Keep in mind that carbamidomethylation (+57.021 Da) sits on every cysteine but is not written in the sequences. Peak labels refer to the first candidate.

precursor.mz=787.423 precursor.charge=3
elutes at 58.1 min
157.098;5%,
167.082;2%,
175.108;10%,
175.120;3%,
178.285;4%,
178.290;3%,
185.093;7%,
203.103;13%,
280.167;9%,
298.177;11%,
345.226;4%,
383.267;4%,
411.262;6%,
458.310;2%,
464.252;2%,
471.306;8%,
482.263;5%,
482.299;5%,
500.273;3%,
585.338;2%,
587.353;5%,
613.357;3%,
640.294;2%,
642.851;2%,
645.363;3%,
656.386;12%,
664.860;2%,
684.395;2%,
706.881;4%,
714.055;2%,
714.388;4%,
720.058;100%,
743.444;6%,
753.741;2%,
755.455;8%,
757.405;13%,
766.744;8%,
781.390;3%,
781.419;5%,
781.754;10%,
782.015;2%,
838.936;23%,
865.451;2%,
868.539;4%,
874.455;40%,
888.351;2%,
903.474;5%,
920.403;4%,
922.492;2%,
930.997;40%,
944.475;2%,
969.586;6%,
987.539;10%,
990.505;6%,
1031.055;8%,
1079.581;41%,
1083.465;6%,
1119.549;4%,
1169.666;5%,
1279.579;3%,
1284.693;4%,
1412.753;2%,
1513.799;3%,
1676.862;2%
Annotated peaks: 175.120 y1, 471.306 y4, 656.386 y6, 755.455 y7, 868.539 y8, 969.586 y9, 1169.666 y11, 585.338 y11^2+, 1284.693 y12, 642.851 y12^2+, 1412.753 y13, 706.881 y13^2+, 1513.799 y14, 757.405 y14^2+, 1676.862 y15, 838.936 y15^2+, 874.455 y16^2+, 930.997 y17^2+, 987.539 y18^2+, 1031.055 y19^2+, 1079.581 y20^2+, 720.058 y20^3+, 753.741 y21^3+, 203.103 b2, 500.273 b5, 613.357 b6, 684.395 b7, 865.451 y16-18^2+, 922.492 y17-17^2+, 185.093 b2-18, 482.263 b5-18, 175.108 a2, 781.419 precursor-18^3+, 781.754 precursor-17^3+, 157.098 int VG, 280.167 int PSI-18, 298.177 int PSI, 411.262 int PSII, 482.299 int PSIIA, 645.363 int PSIIAY
First choice: TTPSIIAYTQDGE(+14.02)TLVGQPAKR
Match probability: 90%
PTMs: methylation on E13 | Monoisotopic mass: 2359.2383 Da | Protein match: Chaperone protein DnaK (dnaK, P0A6Z0) | Location: 35-56 | Observed mass: 2359.247 Da | Stretches of unproven order: G12-E13, G17-Q18, P19-K21

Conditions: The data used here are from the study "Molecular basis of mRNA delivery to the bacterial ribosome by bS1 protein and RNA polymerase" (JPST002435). The sample was prepared from Escherichia coli. Recorded for this sample: fraction: peptide SEC fraction 8. Cleaved with trypsin. Fragmentation by HCD; spectra measured on Orbitrap Fusion Lumos.